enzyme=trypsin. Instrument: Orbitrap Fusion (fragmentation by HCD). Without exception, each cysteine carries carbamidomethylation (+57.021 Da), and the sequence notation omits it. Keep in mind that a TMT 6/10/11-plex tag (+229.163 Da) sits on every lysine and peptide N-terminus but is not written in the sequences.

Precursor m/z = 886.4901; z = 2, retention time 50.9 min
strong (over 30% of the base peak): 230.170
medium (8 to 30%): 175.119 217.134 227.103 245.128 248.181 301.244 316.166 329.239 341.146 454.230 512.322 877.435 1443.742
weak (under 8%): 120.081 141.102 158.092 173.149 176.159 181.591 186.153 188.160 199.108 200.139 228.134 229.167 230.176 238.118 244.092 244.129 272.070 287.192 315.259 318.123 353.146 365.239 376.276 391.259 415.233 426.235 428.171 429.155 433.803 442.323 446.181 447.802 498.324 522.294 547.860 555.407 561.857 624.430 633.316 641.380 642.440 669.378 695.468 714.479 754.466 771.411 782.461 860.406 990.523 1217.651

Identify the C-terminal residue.
It is arginine (R).

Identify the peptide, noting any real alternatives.
* VPENLLPFAVQCR | 0.99

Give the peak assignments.
120.081 is F immonium, 158.092 is y1-NH3, 175.119 is y1, 230.170 is cleaved tag, 301.244 is a1, 316.166 is int PFA, 318.123 is y2-NH3, 329.239 is b1, 341.146 is int PEN, 415.233 is int PFAV, 446.181 is y3-NH3, 454.230 is int PENL, 633.316 is y5, 641.380 is a4, 669.378 is b4, 754.466 is a5, 782.461 is b5, 860.406 is y7-NH3, 877.435 is y7, 990.523 is y8, 1217.651 is y10, 1443.742 is y12

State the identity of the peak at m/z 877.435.
The ion at m/z 877.435 is y7, corresponding to the last 7 residues (PFAVQCR), charge 1+.

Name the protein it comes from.
Ubiquitin conjugation factor E4 A (Ube4a, Q6P7A2), residues 191 to 203.

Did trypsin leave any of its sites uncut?
Zero missed sites.